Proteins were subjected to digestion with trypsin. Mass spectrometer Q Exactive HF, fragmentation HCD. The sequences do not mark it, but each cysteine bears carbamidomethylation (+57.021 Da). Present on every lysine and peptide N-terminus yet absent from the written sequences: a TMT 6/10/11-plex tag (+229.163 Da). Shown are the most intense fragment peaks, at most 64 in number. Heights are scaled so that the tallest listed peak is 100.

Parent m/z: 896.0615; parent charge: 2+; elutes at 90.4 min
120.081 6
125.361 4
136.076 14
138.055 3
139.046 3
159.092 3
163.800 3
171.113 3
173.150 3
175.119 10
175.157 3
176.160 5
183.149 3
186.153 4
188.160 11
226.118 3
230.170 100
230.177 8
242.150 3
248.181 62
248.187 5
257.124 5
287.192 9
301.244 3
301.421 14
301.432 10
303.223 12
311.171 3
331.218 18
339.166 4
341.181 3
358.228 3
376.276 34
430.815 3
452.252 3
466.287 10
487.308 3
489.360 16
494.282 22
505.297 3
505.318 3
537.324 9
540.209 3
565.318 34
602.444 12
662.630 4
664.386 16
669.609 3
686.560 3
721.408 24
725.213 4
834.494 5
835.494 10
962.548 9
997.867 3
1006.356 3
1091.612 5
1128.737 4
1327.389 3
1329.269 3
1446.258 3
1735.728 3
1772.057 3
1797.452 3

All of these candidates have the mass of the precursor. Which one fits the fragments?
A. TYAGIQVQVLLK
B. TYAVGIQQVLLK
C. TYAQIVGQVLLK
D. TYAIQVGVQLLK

The answer is B.

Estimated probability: 99%
Ion assignments:
- intact tag, 230.170
- y1, 376.276
- b3, 565.318
- b5, 721.408
- b2, 494.282
- b1, 331.218
- y2, 489.360
- b4, 664.386
- immonium Y, 136.076
- a1, 303.223
- y3, 602.444
- a2, 466.287
- a3, 537.324
- b7, 962.548
- b6, 834.494